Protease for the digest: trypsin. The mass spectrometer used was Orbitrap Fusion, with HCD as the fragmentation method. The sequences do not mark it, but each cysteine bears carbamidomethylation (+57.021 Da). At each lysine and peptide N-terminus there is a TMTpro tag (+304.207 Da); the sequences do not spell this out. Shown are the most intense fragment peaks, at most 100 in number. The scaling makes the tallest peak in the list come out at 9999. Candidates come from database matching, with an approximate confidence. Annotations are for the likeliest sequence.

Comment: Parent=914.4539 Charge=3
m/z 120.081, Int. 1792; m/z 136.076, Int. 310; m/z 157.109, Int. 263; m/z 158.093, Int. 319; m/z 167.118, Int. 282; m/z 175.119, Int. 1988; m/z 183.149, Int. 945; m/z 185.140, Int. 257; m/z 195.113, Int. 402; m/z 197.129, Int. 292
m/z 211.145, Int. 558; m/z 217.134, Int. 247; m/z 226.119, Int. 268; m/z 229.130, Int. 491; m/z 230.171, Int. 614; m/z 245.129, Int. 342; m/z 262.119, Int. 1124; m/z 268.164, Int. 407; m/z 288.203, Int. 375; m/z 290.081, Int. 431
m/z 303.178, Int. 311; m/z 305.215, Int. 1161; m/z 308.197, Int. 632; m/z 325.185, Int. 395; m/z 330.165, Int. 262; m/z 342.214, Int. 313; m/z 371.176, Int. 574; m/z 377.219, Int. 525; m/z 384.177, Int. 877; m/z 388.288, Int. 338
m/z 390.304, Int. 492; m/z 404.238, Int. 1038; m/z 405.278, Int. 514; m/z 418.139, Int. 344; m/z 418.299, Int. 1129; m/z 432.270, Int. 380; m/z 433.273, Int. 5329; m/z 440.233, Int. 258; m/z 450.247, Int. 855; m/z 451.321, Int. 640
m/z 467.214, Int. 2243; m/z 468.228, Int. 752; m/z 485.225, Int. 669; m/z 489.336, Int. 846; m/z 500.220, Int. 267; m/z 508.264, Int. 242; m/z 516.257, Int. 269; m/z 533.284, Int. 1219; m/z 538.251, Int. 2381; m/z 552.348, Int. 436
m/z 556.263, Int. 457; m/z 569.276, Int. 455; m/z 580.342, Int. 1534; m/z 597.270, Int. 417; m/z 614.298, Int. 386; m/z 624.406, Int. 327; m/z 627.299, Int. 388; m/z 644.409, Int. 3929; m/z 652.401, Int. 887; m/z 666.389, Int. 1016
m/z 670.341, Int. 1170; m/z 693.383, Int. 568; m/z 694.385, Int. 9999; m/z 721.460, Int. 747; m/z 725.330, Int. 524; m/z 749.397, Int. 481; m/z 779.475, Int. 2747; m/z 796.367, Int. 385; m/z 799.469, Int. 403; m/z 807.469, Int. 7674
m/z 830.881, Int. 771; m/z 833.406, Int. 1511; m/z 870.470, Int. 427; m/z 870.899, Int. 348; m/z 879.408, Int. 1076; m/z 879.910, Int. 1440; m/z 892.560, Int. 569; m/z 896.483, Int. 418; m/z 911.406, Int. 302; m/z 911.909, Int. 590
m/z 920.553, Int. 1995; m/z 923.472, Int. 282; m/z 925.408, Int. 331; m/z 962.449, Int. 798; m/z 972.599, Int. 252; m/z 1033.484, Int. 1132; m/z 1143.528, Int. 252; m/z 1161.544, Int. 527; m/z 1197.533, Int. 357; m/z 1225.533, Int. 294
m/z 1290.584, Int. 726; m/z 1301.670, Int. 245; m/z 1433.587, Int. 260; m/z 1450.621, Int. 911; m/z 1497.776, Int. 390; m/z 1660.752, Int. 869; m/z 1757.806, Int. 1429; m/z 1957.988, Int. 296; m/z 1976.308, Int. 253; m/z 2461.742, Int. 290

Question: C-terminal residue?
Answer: Arginine, R.

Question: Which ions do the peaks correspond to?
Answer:
imm F	120.08
imm Y	136.08
y1-H2O	157.11
y1-NH3	158.09
y1	175.12
y2	303.18
whole tag	305.22
int IPP	308.20
int PIC	371.18
a1	405.28
int CEQ	418.14
b1	433.27
y3	450.25
int PPIC	468.23
int PICE	500.22
y4-CH4SO	533.28
a2	552.35
b2	580.34
int PPICE	597.27
a3	666.39
y5-CH4SO	670.34
b3	694.39
int PPICEQ	725.33
a4	779.48
b4	807.47
y6-CH4SO	833.41
y14-CH4SO(2+)	879.41
y14-CH4SO(2+) 13C	879.91
a5	892.56
y14(2+)	911.41
y14(2+) 13C	911.91
b5	920.55
y7-CH4SO	962.45
y8-CH4SO	1033.48
y9-CH4SO	1161.54
y9	1225.53
y10-CH4SO	1290.58
y11-CH4SO	1450.62
y13-CH4SO	1660.75
y14-CH4SO	1757.81

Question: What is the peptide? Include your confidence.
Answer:
- QFNLIPPICEQAEYHM(+15.99)FQR (99%)

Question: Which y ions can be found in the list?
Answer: y1, y2, y3, y9 and y14.